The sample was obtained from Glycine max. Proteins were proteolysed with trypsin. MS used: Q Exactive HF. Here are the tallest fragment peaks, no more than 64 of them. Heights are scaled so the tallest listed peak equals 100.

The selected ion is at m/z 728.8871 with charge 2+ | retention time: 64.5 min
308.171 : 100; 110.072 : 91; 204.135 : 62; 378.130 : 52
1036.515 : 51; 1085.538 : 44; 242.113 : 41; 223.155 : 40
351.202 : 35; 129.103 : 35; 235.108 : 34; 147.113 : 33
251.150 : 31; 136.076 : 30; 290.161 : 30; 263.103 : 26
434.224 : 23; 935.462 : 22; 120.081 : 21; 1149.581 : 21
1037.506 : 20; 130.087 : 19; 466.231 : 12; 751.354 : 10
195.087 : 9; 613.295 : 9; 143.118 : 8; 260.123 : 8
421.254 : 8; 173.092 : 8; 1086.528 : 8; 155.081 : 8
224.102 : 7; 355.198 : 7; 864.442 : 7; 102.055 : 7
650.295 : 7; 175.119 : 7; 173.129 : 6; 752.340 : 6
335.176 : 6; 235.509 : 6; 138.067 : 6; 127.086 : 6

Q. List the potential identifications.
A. AVHITAITSETGEK (prob. 0.99)

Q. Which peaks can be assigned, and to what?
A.
102.055 imm. E
110.072 imm. H
129.103 y1-H2O
130.087 y1-NH3
143.118 a2
147.113 y1
155.081 internal TA-H2O
173.092 internal TA
223.155 internal HI-CO
251.150 internal HI
290.161 b3-H2O
308.171 b3
421.254 b4
434.224 y4
650.295 y6
751.354 y7
864.442 y8
935.462 y9
1036.515 y10
1149.581 y11

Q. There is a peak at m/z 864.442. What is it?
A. The signal at m/z 864.442 is annotated y8: the last 8 residues (ITSETGEK), charge 1+.